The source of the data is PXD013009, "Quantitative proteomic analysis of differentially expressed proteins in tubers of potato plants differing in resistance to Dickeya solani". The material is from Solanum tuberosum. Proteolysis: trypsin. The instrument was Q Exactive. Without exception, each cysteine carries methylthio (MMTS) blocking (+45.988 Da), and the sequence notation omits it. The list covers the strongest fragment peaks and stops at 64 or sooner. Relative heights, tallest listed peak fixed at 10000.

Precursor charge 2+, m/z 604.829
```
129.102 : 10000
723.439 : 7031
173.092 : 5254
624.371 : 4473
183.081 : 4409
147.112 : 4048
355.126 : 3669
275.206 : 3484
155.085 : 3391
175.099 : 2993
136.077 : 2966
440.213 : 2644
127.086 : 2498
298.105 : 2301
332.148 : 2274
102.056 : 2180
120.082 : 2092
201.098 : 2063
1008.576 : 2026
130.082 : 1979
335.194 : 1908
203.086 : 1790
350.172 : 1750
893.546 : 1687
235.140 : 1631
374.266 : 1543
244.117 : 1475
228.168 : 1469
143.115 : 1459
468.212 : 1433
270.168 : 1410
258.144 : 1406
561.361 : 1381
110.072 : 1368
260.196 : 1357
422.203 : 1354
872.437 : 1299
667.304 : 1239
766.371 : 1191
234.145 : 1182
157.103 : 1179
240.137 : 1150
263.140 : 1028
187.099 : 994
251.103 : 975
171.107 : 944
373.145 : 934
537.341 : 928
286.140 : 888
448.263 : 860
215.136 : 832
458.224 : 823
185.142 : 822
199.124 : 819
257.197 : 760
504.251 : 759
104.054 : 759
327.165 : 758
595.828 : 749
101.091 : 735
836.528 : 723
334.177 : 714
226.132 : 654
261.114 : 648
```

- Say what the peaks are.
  {"102.056": "a1", "129.102": "y1-H2O", "136.077": "Y immonium", "147.112": "y1", "173.092": "a2", "257.197": "y2-H2O", "275.206": "y2", "286.140": "int. DGI", "298.105": "b3-H2O", "350.172": "int. VSY", "355.126": "b4-H2O", "468.212": "b5-H2O", "537.341": "y4", "595.828": "p-H2O²⁺", "624.371": "y5", "723.439": "y6", "836.528": "y7", "893.546": "y8", "1008.576": "y9"}

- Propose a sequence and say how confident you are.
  {"EADGIVSYVKK": "99%"}

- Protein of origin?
  Protein disulfide-isomerase (KY290_030111, A0ABQ7UPB1), residues 131 to 141 (other genes whose proteins hold it: 1).